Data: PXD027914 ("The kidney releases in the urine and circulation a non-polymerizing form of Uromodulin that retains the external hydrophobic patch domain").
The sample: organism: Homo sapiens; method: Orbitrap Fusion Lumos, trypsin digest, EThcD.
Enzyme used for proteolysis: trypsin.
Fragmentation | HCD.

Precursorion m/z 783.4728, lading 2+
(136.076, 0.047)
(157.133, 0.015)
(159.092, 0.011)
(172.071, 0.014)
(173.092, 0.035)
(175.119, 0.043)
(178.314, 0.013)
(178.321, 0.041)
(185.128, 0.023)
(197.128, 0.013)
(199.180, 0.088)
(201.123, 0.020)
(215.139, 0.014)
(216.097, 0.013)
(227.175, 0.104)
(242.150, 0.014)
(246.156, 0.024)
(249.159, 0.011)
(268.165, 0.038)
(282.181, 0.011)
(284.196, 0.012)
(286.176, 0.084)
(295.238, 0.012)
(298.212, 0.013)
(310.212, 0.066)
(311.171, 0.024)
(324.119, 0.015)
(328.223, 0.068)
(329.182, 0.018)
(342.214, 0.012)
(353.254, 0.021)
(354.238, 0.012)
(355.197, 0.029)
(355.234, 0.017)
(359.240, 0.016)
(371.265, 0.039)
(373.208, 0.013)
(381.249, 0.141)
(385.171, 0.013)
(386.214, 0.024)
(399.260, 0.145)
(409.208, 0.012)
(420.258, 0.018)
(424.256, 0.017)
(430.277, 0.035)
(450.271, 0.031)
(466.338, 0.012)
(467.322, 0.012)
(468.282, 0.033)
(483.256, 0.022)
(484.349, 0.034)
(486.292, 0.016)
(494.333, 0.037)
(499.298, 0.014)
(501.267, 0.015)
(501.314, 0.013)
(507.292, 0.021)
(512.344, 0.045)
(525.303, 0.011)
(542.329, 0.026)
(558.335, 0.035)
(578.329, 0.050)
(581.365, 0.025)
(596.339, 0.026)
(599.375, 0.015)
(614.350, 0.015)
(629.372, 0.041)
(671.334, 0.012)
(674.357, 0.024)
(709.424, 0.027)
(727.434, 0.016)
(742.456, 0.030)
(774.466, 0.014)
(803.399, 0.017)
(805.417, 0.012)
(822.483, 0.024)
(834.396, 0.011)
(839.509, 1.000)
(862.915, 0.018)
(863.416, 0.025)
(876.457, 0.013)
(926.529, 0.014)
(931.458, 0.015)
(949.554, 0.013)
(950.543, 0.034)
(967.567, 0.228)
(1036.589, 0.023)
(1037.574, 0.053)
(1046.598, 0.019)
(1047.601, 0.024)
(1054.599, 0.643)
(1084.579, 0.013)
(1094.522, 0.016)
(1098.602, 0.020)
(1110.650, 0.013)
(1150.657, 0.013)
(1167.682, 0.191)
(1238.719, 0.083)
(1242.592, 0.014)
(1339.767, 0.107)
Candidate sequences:
1) LLTALSQPLAQALAR 99%
Modified residues: none
Calculated mass: 1564.9301 Da
Bond coverage: 13 of 14
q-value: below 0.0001
Neutral mass: 1564.931 Da
Order not fixed by the main ion series: none
Ions assigned: 839.509 y8; 1054.599 y10; 967.567 y9; 1167.682 y11; 399.260 b4; 381.249 b4-H2O; 1339.767 y13; 227.175 b2; 199.180 a2; 286.176 internal LTA; 1238.719 y12; 328.223 b3; 310.212 b3-H2O; 1037.574 y10-NH3; 512.344 b5; 175.119 y1; 629.372 y6; 371.265 a4; 268.165 internal LTA-H2O; 494.333 b5-H2O; 430.277 y4; 558.335 y5; 173.092 internal TA; 950.543 y9-NH3; 484.349 a5; 742.456 y7; 709.424 b7-H2O; 581.365 b6-H2O; 822.483 y8-NH3; 246.156 y2; 311.171 internal LSQ-H2O; 1036.589 y10-H2O; 185.128 internal AL; 201.123 internal LS; 329.182 internal LSQ; 420.258 y8++; 727.434 b7; 359.240 y3; 599.375 b6; 157.133 internal AL-CO; 215.139 internal LT; 774.466 precursor-H2O++; 216.097 internal SQ; 373.208 internal TALS; 1150.657 y11-NH3; 197.128 internal LT-H2O; 342.214 y3-NH3; 282.181 internal PLA